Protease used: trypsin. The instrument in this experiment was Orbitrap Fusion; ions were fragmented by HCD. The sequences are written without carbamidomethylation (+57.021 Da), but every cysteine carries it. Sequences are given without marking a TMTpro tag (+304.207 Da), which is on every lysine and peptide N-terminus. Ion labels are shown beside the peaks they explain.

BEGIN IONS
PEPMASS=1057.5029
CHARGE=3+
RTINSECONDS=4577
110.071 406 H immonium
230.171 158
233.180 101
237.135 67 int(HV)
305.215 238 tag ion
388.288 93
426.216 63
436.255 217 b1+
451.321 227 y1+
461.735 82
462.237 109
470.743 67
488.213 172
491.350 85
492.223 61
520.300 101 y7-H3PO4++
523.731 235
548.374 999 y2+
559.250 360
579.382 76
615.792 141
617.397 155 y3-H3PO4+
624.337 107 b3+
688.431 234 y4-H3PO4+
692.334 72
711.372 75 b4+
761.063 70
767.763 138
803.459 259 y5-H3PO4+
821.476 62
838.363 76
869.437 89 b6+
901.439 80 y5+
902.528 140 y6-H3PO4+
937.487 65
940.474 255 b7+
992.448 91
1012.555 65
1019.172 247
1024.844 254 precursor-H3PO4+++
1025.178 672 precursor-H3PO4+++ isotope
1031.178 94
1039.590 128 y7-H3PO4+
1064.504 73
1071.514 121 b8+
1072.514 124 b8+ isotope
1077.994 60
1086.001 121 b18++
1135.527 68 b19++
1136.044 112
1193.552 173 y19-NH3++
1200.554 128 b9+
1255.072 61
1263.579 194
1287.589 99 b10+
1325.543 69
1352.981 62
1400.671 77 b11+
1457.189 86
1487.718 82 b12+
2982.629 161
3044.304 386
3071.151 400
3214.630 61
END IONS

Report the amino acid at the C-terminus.
K, that is, lysine.

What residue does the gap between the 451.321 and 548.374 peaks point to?
The residue mass of proline (P) is 97.053, which matches the gap of 97.053.

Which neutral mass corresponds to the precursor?
Neutral mass: 3169.487 Da; formula: (m/z − 1.00728) × 3.

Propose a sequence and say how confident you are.
MSTSGTAMESLSSTETQHVDAS[+79.9663]PK
ID confidence: confident
Runners-up: none